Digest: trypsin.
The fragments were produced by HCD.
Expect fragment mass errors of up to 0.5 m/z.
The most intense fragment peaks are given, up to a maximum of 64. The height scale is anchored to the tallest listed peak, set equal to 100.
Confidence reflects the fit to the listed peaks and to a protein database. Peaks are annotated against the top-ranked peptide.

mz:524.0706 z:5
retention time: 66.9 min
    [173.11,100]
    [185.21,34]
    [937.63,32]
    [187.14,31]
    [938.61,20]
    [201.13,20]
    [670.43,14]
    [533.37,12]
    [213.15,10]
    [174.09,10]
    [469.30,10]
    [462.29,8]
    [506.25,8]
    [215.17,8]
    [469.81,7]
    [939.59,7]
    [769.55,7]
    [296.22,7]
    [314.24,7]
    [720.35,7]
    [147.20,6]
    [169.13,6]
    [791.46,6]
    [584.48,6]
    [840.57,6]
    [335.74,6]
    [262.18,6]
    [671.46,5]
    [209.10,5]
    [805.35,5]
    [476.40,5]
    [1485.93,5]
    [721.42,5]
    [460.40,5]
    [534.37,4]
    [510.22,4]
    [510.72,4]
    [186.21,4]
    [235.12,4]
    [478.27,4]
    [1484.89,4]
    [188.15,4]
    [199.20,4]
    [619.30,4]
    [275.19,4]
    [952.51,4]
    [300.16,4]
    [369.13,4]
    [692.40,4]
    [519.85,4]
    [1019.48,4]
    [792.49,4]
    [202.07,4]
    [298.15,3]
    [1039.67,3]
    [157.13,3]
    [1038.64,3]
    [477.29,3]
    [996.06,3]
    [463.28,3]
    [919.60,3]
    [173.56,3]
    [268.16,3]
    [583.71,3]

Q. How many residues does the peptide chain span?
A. Peptide length = 24 residues.

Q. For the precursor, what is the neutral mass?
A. The calculation (m/z − 1.00728) × 5 returns 2615.317 Da.

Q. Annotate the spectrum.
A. 147.20: y1 +K, 262.18: y2 +D, 462.29: y4 +SL, 533.37: y5 +A, 670.43: y6 +H, 335.74: y6 2+, 769.55: y7 +V, 937.63: y9 +PA, 469.30: y9 2+, 1038.64: y10 +T, 1484.89: y14, 201.13: b2 +SL, 314.24: b3 +L, 919.60: y9-H2O, 296.22: b3-H2O, 173.11: a2, 463.28: y4 isotope, 534.37: y5 isotope, 671.46: y6 isotope, 938.61: y9 isotope

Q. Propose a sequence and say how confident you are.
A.
- SLLVTLAC(+57.02)HHPSDFTPAVHASLDK: 99%

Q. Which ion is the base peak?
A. m/z 173.11 is identified as a2, representing the first 2 residues (SL), charge 1+, minus CO.